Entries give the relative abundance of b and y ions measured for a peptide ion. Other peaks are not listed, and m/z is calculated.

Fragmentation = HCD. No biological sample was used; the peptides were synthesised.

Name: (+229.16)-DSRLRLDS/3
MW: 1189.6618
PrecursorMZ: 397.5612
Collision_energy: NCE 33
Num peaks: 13
106.05 6 y1
221.08 3 y2
294.67 4 b3++
345.20 99 b1
351.21 1 b4++
380.23 59 y6++
423.74 100 y7++
429.26 2 b5++
432.23 1 b2
485.80 2 b6++
490.26 2 y4
588.33 1 b3
603.35 7 y5

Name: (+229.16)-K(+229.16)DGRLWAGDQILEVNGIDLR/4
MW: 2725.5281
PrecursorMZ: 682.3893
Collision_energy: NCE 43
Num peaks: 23
175.12 28 y1
288.20 81 y2
305.86 2 b4+++
351.73 5 b2++
403.23 6 y3
448.27 2 b8+++
458.29 2 b4++
486.61 70 b9+++
529.30 28 b10+++
573.34 21 y5
587.43 2 b1
607.87 2 b6++
671.90 4 b8++
687.38 12 y6
702.46 11 b2
729.42 100 b9++
786.45 10 y7
793.45 46 b10++
849.99 10 b11++
906.53 4 b12++
915.49 11 y8
971.05 3 b13++
1028.57 6 y9

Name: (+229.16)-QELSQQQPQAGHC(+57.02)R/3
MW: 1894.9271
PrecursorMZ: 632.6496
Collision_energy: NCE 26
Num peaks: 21
175.12 2 y1
236.61 1 y3++
335.15 4 y2
358.23 1 b1
413.19 54 y7++
477.22 2 y8++
487.27 8 b2
529.23 10 y4
541.25 3 y9++
600.27 9 y5
600.36 22 b3
687.39 20 b4
728.33 6 y6
781.40 3 b12++
815.45 27 b5
825.38 100 y7
861.41 1 b13++
943.50 20 b6
953.44 10 y8
1071.56 25 b7
1081.50 3 y9

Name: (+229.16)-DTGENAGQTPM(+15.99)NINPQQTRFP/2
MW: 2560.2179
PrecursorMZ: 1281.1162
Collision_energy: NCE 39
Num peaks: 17
345.20 100 b1
419.24 21 y3
446.24 27 b2
503.27 33 b3
520.29 18 y4
632.31 71 b4
648.35 15 y5
746.35 85 b5
776.40 12 y6
817.39 54 b6
873.46 100 y7
874.41 62 b7
987.50 50 y8
1002.47 85 b8
1100.58 17 y9
1103.52 48 b9
1214.63 22 y10

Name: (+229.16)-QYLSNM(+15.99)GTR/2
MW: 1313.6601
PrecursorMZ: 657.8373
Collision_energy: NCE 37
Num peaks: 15
175.12 74 y1
276.17 8 y2
333.19 32 y3
358.23 100 b1
480.22 3 y4
521.29 65 b2
634.38 66 b3
681.30 8 y6
721.41 43 b4
794.38 7 y7
835.45 63 b5
957.45 18 y8
982.49 6 b6
1039.51 4 b7
1140.56 5 b8

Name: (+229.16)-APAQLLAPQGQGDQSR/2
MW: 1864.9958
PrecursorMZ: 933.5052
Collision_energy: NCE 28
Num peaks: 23
175.12 6 y1
262.15 2 y2
301.21 100 b1
390.21 46 y3
398.26 3 b2
469.30 8 b3
505.24 1 y4
562.26 4 y5
597.36 15 b4
690.32 1 y6
710.44 17 b5
747.34 4 y7
783.41 19 y15++
823.52 24 b6
875.40 1 y8
894.56 39 b7
972.45 40 y9
1043.49 17 y10
1119.67 2 b9
1156.57 9 y11
1269.65 4 y12
1476.80 3 b13
1565.80 8 y15

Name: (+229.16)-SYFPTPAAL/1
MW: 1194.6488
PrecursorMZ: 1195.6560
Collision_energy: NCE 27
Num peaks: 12
317.20 7 b1
371.23 19 y4
472.28 1 y5
480.27 23 b2
569.33 21 y6
627.33 100 b3
716.40 12 y7
724.39 6 b4
825.43 67 b5
879.46 3 y8
993.52 18 b7
1064.56 23 b8

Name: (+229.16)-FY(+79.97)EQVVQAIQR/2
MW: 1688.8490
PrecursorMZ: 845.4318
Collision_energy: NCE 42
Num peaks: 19
175.12 100 y1
303.18 31 y2
377.24 63 b1
416.26 15 y3
487.30 29 y4
615.36 21 y5
620.27 26 b2
714.43 18 y6
749.31 33 b3
813.49 12 y7
877.37 68 b4
941.55 16 y8
976.44 35 b5
1070.60 9 y9
1075.51 18 b6
1203.56 5 b7
1274.60 2 b8
1313.62 2 y10
1515.74 6 b10

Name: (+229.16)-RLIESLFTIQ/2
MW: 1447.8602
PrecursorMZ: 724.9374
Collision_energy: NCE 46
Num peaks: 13
147.08 100 y1
260.16 15 y2
386.27 34 b1
414.76 84 b5++
471.30 34 b6++
499.36 11 b2
544.84 14 b7++
612.44 11 b3
741.48 50 b4
828.51 64 b5
941.60 43 b6
1088.67 14 b7
1189.71 3 b8